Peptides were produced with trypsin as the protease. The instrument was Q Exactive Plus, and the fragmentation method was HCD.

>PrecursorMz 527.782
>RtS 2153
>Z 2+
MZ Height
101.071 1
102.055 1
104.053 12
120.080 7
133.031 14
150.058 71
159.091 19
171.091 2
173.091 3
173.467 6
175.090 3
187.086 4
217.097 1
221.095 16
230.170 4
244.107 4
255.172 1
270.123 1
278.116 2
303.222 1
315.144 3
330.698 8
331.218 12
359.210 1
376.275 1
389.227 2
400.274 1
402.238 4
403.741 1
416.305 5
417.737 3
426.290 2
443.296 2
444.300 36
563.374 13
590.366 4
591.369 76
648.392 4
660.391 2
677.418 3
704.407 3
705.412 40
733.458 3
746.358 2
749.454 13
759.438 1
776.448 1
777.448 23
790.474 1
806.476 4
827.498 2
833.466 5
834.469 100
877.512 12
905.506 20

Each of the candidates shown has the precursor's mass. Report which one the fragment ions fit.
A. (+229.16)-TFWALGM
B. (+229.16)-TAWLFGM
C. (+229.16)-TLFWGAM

C ((+229.16)-TLFWGAM). A count of matched b and y ions gives 3 for A, 3 for B and 9 for C.

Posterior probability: 0.99
Annotation: 104.05 -> immonium M; 120.08 -> immonium F; 150.06 -> y1; 159.09 -> immonium W; 221.10 -> y2; 230.17 -> whole tag; 244.11 -> int WG; 278.12 -> y3; 303.22 -> a1; 315.14 -> int WGA; 331.22 -> b1; 416.31 -> a2; 426.29 -> b2-H2O; 444.30 -> b2; 563.37 -> a3; 591.37 -> b3; 749.45 -> a4; 759.44 -> b4-H2O; 777.45 -> b4; 806.48 -> a5; 834.47 -> b5; 877.51 -> a6; 905.51 -> b6